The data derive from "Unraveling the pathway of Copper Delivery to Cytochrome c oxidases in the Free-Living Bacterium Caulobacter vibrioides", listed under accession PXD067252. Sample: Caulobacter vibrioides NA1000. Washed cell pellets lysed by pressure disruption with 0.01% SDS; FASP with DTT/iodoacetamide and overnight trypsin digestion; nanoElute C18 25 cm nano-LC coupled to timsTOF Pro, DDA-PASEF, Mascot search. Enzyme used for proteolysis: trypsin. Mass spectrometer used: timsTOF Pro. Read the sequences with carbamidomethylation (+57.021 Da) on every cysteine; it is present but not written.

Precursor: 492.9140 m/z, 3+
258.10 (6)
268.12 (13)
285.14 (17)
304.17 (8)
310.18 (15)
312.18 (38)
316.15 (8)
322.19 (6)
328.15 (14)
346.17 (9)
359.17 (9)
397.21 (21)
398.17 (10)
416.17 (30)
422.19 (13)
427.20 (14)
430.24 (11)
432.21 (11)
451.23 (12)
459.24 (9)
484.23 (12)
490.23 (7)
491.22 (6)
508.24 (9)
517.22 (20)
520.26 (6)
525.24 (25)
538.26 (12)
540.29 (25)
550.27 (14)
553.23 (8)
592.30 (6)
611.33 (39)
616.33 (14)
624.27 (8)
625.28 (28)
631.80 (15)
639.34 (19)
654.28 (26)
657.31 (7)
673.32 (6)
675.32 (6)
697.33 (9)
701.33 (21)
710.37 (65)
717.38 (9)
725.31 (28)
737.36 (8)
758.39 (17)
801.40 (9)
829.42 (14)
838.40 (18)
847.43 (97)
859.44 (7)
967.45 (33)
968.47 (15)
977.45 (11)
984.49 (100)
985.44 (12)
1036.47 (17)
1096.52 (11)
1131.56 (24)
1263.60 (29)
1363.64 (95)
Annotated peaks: FH internal at 285.14, y2 at 310.18, HHA internal at 346.17, y3 at 397.21, MFH internal at 416.17, HAIE internal at 451.23, HHAI internal at 459.24, y8-NH3++ at 484.23, y4-H2O at 508.24, TMFH internal at 517.22, MFHH internal at 553.23, y10++ at 631.80, y5 at 639.34, y11-H2O++ at 673.32, y6 at 710.37, y7-H2O at 829.42, b7 at 838.40, y7 at 847.43, y8 at 984.49, y9 at 1131.56, y11 at 1363.64
Match: ITMFHHAIESYK
Match confidence: 99%
Modified residues: none; Chemical formula: C68H101N17O18S; Precursor error: -2.0 ppm; Share of listed intensity explained: 50%; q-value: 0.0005; Species: Caulobacter vibrioides; Stretches of unproven order: I8-E9, Y11-K12
Likely also present: TKSDIATFAIDHR (3+, m/z 492.26): y2 at 312.18, y3 at 427.20, y5 at 611.33, b6 at 616.33, b7 at 717.38, y7 at 859.44